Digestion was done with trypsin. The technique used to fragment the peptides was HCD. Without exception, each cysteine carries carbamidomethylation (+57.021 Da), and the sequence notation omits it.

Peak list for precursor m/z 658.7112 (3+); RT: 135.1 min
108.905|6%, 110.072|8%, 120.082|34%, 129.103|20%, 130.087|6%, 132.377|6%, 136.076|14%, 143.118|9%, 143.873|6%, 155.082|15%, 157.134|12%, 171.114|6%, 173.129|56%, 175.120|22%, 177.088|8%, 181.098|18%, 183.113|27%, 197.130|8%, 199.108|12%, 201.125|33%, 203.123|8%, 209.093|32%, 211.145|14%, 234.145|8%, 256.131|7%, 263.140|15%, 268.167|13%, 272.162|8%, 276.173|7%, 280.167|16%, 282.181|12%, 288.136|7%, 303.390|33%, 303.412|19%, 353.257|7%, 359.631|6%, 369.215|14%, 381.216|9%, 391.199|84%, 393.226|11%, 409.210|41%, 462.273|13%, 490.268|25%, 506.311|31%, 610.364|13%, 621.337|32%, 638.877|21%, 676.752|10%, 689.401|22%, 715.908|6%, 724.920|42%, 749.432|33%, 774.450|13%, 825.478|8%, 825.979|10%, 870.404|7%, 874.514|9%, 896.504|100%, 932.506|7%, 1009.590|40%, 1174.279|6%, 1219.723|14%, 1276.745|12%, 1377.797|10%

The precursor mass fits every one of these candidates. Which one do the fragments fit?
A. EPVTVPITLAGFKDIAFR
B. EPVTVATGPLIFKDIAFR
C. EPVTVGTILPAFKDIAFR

It's B: EPVTVATGPLIFKDIAFR.

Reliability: almost certain
Annotated peaks: 120.08 -> immonium F; 143.12 -> int VA-CO; 155.08 -> int GP; 171.11 -> int VA; 173.13 -> int VT-CO; 175.12 -> y1; 183.11 -> int VT-H2O; 197.13 -> int PV; 199.11 -> a2; 201.13 -> int VT; 209.09 -> b2-H2O; 211.15 -> int PL; 256.13 -> int TGP; 268.17 -> int GPL; 272.16 -> int TVA; 276.17 -> int FK; 369.22 -> int TGPL; 391.20 -> int FKD; 393.23 -> y3; 409.21 -> b4-H2O; 506.31 -> y4; 610.36 -> y10++; 621.34 -> y5; 638.88 -> y11++; 689.40 -> y12++; 715.91 -> y13-H2O++; 724.92 -> y13++; 749.43 -> y6; 774.45 -> y14++; 874.51 -> y16++; 896.50 -> y7; 1009.59 -> y8; 1219.72 -> y10; 1276.75 -> y11; 1377.80 -> y12